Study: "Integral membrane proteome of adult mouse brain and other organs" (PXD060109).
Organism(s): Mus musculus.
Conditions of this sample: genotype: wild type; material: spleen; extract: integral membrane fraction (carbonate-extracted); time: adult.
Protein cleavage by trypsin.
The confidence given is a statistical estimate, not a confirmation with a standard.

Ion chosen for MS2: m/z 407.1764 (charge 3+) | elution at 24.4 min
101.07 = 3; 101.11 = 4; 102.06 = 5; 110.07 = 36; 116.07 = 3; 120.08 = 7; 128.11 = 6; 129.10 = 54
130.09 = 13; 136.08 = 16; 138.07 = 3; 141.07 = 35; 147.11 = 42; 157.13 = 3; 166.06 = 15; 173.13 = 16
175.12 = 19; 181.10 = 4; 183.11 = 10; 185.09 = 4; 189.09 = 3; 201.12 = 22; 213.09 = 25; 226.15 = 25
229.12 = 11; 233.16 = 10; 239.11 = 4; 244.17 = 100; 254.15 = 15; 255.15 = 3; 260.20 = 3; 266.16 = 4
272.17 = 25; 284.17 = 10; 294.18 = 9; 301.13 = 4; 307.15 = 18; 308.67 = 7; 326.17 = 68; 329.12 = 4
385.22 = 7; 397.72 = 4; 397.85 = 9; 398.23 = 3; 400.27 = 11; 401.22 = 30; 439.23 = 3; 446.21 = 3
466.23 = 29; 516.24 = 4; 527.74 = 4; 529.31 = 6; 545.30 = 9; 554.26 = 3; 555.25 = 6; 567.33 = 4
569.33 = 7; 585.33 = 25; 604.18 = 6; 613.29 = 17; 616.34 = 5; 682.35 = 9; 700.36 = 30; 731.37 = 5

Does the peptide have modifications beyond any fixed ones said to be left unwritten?
Yes, the peptide bears formylation on the N-terminus and carbamidomethylation on C3.

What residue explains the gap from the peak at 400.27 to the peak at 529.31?
Gap: 129.04 | Match: glutamate (E) | Residue mass: 129.04

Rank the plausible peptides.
{"(+27.99)-HYC(+57.02)DSEKPR": "85%", "another sequence or form": "15%"}

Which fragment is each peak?
immonium K 101.11
immonium E 102.06
immonium H 110.07
immonium Y 136.08
a1 138.07
b1 166.06
y1 175.12
y2-NH3 255.15
y2 272.17
a2 301.13
y5^2 308.67
b2 329.12
y3 400.27
y7^2 446.21
y8^2 527.74
y4 529.31
b4 604.18
y5 616.34
y6 731.37

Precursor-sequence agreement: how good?
Theoretical m/z 407.1769; mass error -1.1 ppm.

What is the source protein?
Testin (Tes, P47226), residues 294 to 302; the same sequence is also encoded elsewhere (other genes: 1).

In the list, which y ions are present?
y1, y2, y3, y4, y5, y6, y7 and y8.

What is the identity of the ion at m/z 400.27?
m/z 400.27: y3, the last 3 residues (KPR), charge 1+.